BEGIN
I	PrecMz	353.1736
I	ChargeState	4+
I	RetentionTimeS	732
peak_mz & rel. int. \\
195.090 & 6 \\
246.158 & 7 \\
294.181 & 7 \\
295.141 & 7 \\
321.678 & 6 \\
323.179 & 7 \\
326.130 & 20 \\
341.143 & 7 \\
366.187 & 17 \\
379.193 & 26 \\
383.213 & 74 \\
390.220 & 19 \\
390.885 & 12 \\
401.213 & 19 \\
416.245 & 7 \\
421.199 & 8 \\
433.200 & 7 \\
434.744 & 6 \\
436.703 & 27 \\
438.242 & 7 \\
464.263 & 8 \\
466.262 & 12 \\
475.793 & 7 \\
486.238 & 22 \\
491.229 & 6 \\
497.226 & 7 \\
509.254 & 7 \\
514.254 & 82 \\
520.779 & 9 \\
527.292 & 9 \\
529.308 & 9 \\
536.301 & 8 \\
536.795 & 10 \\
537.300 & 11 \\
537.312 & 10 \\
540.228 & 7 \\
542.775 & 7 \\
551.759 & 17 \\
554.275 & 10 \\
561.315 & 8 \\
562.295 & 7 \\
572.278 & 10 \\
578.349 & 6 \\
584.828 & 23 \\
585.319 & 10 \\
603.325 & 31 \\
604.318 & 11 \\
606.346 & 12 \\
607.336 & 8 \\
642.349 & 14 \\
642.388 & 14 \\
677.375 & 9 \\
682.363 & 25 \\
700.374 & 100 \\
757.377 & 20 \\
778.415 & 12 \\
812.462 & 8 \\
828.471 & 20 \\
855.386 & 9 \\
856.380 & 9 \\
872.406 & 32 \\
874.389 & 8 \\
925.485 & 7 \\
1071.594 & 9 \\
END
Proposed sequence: LGHMVDDKMHAR, probability 0.99
Mods: none
Monoisotopic mass: 1408.6704 Da
Error: -3.6 ppm
Backbone bonds with an ion: 8 of 11
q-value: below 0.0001
Measured neutral mass: 1408.665 Da
Annotation: 514.254 y4, 383.213 y3, 872.406 y7, 436.703 y7 2+, 379.193 y6 2+, 486.238 y8 2+, 757.377 y6, 326.130 GHM internal, 551.759 y9 2+, 366.187 y3-NH3, 642.349 y5, 421.199 b4-H2O, 497.226 y4-NH3, 246.158 y2, 321.678 y5 2+

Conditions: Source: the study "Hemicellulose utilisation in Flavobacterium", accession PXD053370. Sample: Flavobacterium sp. F52. Sample details: material: whole cells; medium: minimal A medium with glucose. The proteins underwent trypsin digestion. Mass spectrometer: Orbitrap Fusion.